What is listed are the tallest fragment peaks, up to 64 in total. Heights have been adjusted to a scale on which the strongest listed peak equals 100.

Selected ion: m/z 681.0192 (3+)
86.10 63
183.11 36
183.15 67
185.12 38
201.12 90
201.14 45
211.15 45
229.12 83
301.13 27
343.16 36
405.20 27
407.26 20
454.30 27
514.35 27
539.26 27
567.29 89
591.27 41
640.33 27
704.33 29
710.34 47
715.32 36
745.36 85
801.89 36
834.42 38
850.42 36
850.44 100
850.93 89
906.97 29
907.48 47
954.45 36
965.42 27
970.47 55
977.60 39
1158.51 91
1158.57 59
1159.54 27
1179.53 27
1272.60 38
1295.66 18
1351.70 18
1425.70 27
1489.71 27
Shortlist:
1) EVLPLAFLGMHEIADEEK [0.90]
Mods: none
Chemical formula: C92H145N21O29S
Monoisotopic mass: 2040.0238 Da
Share of listed intensity explained: 32%
Order taken from the database: E1-V2, A6-L8, G9-E12, I13-D15, E16-K18
Annotated peaks: immonium L/I 86.10; a2 201.12; b2 229.12; y3 405.20; y6 704.33; y13²⁺ 745.36; y14²⁺ 801.89; y15²⁺ 850.42; y16²⁺ 906.97; y10 1158.51; y13 1489.71

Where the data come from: The biological source of the sample is Homo sapiens. Sample conditions: strain: 585A1 induced pluripotent stem cell line; material: cells. Cleaved with trypsin. The measurements were made on TripleTOF 5600.